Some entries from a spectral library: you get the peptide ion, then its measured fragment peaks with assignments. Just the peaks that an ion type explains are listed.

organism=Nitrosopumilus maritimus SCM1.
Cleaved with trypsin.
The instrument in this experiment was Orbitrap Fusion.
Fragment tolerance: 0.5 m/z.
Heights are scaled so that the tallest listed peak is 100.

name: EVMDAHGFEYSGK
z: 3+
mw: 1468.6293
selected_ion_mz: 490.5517
m_z: [129.12, 136.12, 147.15, 186.17, 201.17, 204.17, 211.17, 229.14, 291.22, 370.73, 454.30, 462.78, 498.31, 528.29, 555.80, 565.27, 583.34, 584.31, 621.31, 722.34, 730.38, 731.40, 787.42, 788.42, 924.44, 925.43, 995.48]
y: [36, 78, 27, 12, 62, 30, 15, 11, 40, 8, 37, 98, 44, 7, 79, 6, 19, 6, 79, 7, 20, 6, 100, 50, 25, 8, 6]
ion: ["y1-H2O", "imm. Y", "y1", "y2-H2O", "a2", "y2", "b2-H2O", "b2", "y3", "b7 2+", "y4", "y8 2+", "y9 2+", "b5-H2O", "y10 2+", "y5-H2O", "y5", "y5 isotope", "y11 2+", "b7-H2O", "y6", "y6 isotope", "y7", "y7 isotope", "y8", "y8 isotope", "y9"]
How sure: high

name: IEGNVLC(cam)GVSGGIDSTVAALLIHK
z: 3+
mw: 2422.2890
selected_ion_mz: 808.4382
m_z: [215.11, 243.14, 284.22, 397.26, 414.22, 485.34, 496.31, 510.34, 513.31, 623.35, 626.49, 694.54, 741.47, 765.51, 766.53, 843.53, 864.62, 899.45, 942.49, 956.05, 965.65, 1005.47, 1011.56, 1012.54, 1052.69, 1053.67, 1091.59, 1167.65, 1168.73, 1394.96, 1481.85, 1482.86]
y: [30, 32, 46, 37, 33, 31, 17, 31, 36, 23, 21, 40, 19, 100, 22, 76, 32, 26, 40, 16, 16, 38, 15, 18, 31, 22, 24, 56, 30, 17, 32, 32]
ion: ["a2", "b2", "y2", "y3", "b4", "a5", "b5-NH3", "y4", "b5", "y5", "b6", "y6", "y15 2+", "y7", "y7 isotope", "b8", "y8", "y18 2+", "b9", "y19 2+", "y9", "y20 2+", "b10-H2O", "b10-NH3", "y10", "y10 isotope", "y22 2+", "y11", "y11 isotope", "y14", "y15", "y15 isotope"]
How sure: high

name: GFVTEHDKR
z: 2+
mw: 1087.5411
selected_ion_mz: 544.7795
m_z: [110.11, 120.14, 175.12, 177.12, 187.11, 205.11, 278.21, 303.26, 304.19, 342.67, 387.27, 393.23, 405.23, 418.33, 442.77, 516.31, 535.84, 555.36, 556.38, 666.36, 671.31, 684.39, 685.35, 767.42, 768.43, 785.43, 884.47, 885.55, 914.45]
y: [4, 10, 25, 38, 9, 53, 8, 100, 25, 5, 6, 40, 11, 14, 39, 16, 13, 36, 9, 4, 6, 36, 9, 7, 9, 94, 26, 18, 5]
ion: ["imm. H", "imm. F", "y1", "a2", "b2-H2O", "b2", "y4 2+", "y2", "b3", "y5 2+", "b4-H2O", "y6 2+", "b4", "y3", "y7 2+", "b5-H2O or y8 2+", "precursor-H2O 2+", "y4", "y4 isotope", "y5-H2O", "b6", "y5", "y5 isotope", "y6-H2O", "y6-NH3 or b7-H2O", "y6", "y7", "y7 isotope", "b8"]
How sure: high

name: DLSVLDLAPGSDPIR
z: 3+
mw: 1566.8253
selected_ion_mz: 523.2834
m_z: [157.15, 175.15, 201.17, 229.12, 270.19, 298.23, 316.17, 362.25, 367.28, 368.30, 371.22, 385.31, 386.31, 397.26, 398.21, 415.26, 500.34, 501.32, 510.37, 528.40, 529.33, 587.39, 588.38, 625.39, 643.38, 644.35, 645.34, 670.42, 741.50, 742.43, 756.48, 812.46, 813.44, 925.52, 1040.61]
y: [6, 7, 50, 17, 3, 11, 6, 9, 3, 6, 72, 57, 14, 20, 6, 19, 10, 3, 6, 9, 3, 11, 5, 9, 14, 40, 9, 4, 100, 38, 4, 10, 4, 4, 4]
ion: ["y1-H2O", "y1", "a2", "b2", "y2-H2O", "b3-H2O", "b3", "y7-H2O 2+", "y3-H2O", "y3-NH3", "y7 2+", "y3", "y3 isotope", "b4-H2O", "b4-H2O isotope", "b4", "y4", "y4 isotope", "b5-H2O", "b5", "b5 isotope", "y5", "y5 isotope", "b6-H2O", "b6", "y6", "y6 isotope", "y13 2+", "y7", "y7 isotope", "b7", "y8", "y8 isotope", "y9", "y10"]
How sure: high

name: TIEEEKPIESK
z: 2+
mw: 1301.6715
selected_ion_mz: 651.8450
m_z: [129.09, 147.10, 187.17, 215.13, 234.15, 326.13, 344.16, 363.21, 445.18, 473.27, 474.25, 544.79, 555.39, 573.42, 574.39, 601.39, 602.30, 701.46, 730.30, 812.57, 830.49, 831.51, 940.58, 941.51, 959.55, 960.54, 1052.59, 1069.59, 1070.60, 1088.58, 1089.61]
y: [8, 7, 100, 31, 27, 2, 4, 6, 2, 6, 2, 33, 5, 35, 10, 9, 5, 14, 2, 4, 16, 5, 3, 5, 20, 13, 4, 8, 21, 64, 37]
ion: ["y1-H2O", "y1", "a2", "b2", "y2", "b3-H2O", "b3", "y3", "a4", "b4", "b4 isotope", "y9 2+", "y5-H2O", "y5", "y5 isotope", "y10 2+", "b5", "y6", "b6", "y7-H2O", "y7", "y7 isotope", "b8", "y8-H2O", "y8", "y8 isotope", "b9-NH3", "b9", "y9-H2O", "y9", "y9 isotope"]
How sure: high